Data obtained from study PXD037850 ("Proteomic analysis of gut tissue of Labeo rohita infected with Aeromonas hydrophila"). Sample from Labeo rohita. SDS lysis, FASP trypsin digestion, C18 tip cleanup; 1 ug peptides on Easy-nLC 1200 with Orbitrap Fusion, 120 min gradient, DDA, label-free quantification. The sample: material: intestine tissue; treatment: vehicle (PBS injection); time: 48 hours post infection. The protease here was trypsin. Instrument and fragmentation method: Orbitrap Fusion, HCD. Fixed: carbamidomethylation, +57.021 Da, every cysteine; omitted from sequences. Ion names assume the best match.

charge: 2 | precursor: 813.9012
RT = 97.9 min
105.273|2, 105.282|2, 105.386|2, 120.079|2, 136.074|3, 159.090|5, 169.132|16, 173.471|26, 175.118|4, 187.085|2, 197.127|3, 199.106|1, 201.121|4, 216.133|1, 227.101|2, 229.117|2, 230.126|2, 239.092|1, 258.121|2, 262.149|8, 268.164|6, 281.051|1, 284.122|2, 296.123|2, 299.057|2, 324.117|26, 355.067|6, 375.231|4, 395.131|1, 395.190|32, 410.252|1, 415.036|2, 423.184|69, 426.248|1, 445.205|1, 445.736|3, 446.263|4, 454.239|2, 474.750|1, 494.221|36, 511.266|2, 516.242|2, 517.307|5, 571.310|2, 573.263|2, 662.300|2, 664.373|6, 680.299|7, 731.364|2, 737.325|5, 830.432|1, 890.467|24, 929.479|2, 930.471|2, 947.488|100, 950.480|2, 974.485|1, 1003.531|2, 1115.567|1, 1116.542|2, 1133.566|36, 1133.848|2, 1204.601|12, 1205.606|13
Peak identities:
- y1, 175.118
- y2, 262.149
- y3, 375.231
- y5, 517.307
- y6, 664.373
- y8, 890.467
- y8(2+), 445.736
- y9, 947.488
- y10, 1133.566
- y11, 1204.601
- b3, 324.117
- b4, 423.184
- b5, 494.221
- b6, 680.299
- b7, 737.325
- y9-18, 929.479
- y10-17, 1116.542
- a3, 296.123
- a4, 395.190
- int(PV-28), 169.132
- int(PV), 197.127
- int(PE-28), 199.106
- int(IS), 201.121
- int(PE), 227.101
- int(AW-28), 230.126
- int(AW), 258.121
- int(PVA), 268.164
- int(GPE), 284.122
- int(PEFA), 445.205
- int(PVAW), 454.239
- int(PVAWG), 511.266
- int(PEFAA), 516.242
- F immonium, 120.079
- W immonium, 159.090
- y11+i, 1205.606
Possible identities:
  [Gln->pyro-Glu]-QDPVAWGPEFAAISR	near certain
Modifications: cyclisation to pyroglutamate on the N-terminus; Elemental formula: C75H107N19O22; Calculated monoisotopic mass: 1625.7838 Da; Matched intensity: 85%; Cleavages seen: 10 of 14; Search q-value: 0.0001; Stretches of unproven order: Q1-P3, P8-E9